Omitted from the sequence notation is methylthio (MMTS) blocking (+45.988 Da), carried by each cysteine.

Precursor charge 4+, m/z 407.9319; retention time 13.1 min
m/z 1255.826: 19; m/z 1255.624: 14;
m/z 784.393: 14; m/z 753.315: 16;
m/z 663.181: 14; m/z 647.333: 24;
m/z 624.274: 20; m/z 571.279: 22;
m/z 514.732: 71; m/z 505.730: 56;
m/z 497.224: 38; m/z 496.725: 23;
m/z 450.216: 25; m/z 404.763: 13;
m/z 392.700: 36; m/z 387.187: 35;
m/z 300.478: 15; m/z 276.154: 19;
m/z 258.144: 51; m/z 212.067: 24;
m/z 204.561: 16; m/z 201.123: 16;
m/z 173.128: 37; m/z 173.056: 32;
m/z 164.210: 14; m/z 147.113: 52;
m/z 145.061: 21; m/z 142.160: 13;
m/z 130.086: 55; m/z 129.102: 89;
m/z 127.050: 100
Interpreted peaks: y1 (147.113) | y2 (276.154) | y5 (647.333) | y6 (784.393) | y6++ (392.700) | y7++ (450.216) | y7+++ (300.478) | y8++ (514.732) | y9++ (571.279) | b2 (173.056) | y1-H2O (129.102) | y1-NH3 (130.086) | y2-H2O (258.144) | y3-H2O (387.187) | y8-H2O++ (505.730) | a2 (145.061) | int SL-CO (173.128) | int SL (201.123)
Ranking:
1) GDNNSLEDHNKEEK [99%]
PTMs: none | Mass error: -5.5 ppm | Matched intensity: 67% | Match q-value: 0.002 | Neutral mass: 1627.698 Da

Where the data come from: The specimen is from Marchantia polymorpha. Digested with trypsin. Note that the data were acquired on Orbitrap Exploris 480 with HCD fragmentation.